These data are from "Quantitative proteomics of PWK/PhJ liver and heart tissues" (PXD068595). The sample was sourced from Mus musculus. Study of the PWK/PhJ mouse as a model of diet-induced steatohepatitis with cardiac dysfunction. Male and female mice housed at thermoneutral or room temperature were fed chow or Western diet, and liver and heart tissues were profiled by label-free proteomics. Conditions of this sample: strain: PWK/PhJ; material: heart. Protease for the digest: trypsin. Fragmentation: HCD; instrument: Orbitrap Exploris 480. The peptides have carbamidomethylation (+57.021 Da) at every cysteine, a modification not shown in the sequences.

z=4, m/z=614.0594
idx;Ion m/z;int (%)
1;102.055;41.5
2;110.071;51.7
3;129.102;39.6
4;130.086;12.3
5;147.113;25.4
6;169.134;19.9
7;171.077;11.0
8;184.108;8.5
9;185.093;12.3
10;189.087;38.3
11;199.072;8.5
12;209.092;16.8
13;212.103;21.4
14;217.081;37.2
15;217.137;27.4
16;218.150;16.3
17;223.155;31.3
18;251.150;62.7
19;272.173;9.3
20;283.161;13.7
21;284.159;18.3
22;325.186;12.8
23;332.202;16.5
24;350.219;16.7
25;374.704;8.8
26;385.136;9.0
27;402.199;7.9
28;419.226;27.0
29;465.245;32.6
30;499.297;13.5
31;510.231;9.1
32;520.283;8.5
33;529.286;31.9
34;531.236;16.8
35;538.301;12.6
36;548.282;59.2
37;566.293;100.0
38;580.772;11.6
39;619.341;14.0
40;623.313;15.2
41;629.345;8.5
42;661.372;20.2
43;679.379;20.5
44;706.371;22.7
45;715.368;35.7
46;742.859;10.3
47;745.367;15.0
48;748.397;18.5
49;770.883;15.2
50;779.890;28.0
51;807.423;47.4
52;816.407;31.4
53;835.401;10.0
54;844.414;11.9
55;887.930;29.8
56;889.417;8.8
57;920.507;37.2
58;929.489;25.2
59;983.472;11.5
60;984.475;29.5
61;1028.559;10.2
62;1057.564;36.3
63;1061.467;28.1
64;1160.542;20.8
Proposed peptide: HLVDTISEEGDTVHLTSSISNAK
Certainty: confident, 99%
Elemental formula: C103H169N29O40
Theoretical neutral mass: 2452.2082 Da
Precursor mass error: +0.1 ppm
Share of listed intensity explained: 70%
Protein: Titin (Ttn, A2ASS6)
Species: Mus musculus
Matched peaks: 102.055 (Imm-E), 110.071 (Imm-H), 129.102 (y1-H2O), 130.086 (y1-NH3), 147.113 (y1), 171.077 (TS-H2O internal), 189.087 (TS internal), 199.072 (DT-H2O internal), 217.081 (DT internal), 218.150 (y2), 223.155 (a2), 251.150 (b2), 350.219 (b3), 374.704 (b7-H2O^2), 402.199 (y4-NH3), 419.226 (y4), 465.245 (b4), 520.283 (y10-H2O^2), 529.286 (y10^2), 538.301 (a5), 548.282 (b5-H2O), 566.293 (b5), 619.341 (y6), 629.345 (y12^2), 661.372 (b6-H2O), 679.379 (b6), 706.371 (y7), 715.368 (y14^2), 748.397 (b7-H2O), 770.883 (y15-H2O^2), 779.890 (y15^2), 807.423 (y8), 835.401 (y16-H2O^2), 844.414 (y16^2), 887.930 (y17^2), 920.507 (y9), 1057.564 (y10)